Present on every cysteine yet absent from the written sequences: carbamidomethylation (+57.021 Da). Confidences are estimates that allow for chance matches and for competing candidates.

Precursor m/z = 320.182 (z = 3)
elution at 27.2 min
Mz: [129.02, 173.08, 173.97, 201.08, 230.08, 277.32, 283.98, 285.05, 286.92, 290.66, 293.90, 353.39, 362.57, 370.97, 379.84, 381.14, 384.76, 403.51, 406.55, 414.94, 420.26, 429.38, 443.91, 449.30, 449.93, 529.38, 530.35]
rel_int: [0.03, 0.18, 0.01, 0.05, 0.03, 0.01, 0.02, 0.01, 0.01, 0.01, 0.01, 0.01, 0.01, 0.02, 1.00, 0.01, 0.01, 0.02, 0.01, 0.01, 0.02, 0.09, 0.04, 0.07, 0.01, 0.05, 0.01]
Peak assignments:
173.08	a2
201.08	b2
379.84	y6^2+
420.26	y7-18^2+
429.38	y7^2+
529.38	y4
530.35	y4 M+1
Assignment: TVTQPKRE, 0.98
Intensity explained: 79%
Cleavages seen: 3 of 7
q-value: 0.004
Protein: Coronin-like protein crn1 (crn1, O13923)

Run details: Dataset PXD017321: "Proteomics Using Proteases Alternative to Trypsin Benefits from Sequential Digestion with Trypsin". Source organism: Schizosaccharomyces pombe OY26. Conditions of this sample: strain: oy26; material: whole cell lysate; extract: in-gel digest with GluC. Proteins were proteolysed with Glu-C. Tandem mass spectra were obtained on LTQ Orbitrap Elite by means of CID fragmentation. Low-resolution MS/MS; allow 0.5 m/z on fragment masses.